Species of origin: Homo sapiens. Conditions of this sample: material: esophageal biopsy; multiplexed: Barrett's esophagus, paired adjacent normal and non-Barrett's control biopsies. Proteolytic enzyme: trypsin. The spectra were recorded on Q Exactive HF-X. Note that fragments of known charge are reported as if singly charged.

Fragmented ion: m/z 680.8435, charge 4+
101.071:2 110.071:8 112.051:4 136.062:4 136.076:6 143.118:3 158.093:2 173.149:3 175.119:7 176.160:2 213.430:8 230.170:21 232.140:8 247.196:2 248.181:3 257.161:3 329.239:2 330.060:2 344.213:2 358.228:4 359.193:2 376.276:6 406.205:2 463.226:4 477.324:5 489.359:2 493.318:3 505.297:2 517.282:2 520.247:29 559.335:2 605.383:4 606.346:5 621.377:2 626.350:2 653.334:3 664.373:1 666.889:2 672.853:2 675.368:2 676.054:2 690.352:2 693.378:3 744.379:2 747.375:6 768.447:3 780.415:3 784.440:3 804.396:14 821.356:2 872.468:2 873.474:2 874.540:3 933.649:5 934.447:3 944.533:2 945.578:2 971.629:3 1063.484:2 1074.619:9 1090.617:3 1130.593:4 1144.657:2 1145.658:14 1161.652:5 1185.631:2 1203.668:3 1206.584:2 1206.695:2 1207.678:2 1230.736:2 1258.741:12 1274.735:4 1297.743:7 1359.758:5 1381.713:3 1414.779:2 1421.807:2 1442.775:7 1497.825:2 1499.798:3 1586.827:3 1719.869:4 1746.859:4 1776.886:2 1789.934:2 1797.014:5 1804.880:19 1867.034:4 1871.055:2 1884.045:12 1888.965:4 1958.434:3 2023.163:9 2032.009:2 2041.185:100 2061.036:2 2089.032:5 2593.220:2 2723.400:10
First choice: (+229.16)-QFTSSSSMK(+229.16)GSC(+57.02)GIGGGIGGGSSR
Est. probability: 0.99
Alternative assignments: nothing close
Modifications: a TMT 6/10/11-plex tag on the N-terminus, a TMT 6/10/11-plex tag on K9 and carbamidomethylation on C12
Formula: C105[13C]8H188N32[15N]2O39S2
Mass error: +0.9 ppm
Explained intensity: 24%
Peak assignments: 101.071 (immonium Q), 158.093 (y1-17), 175.119 (y1), 230.170 (intact tag), 358.228 (b1), 406.205 (y4), 463.226 (y5), 505.297 (b2), 520.247 (y6), 606.346 (b3), 675.368 (b4-18), 690.352 (y8), 693.378 (b4), 747.375 (y9), 780.415 (b5), 804.396 (y10), 1414.779 (a9), 1442.775 (b9), 1499.798 (b10), 1586.827 (b11), 1746.859 (b12)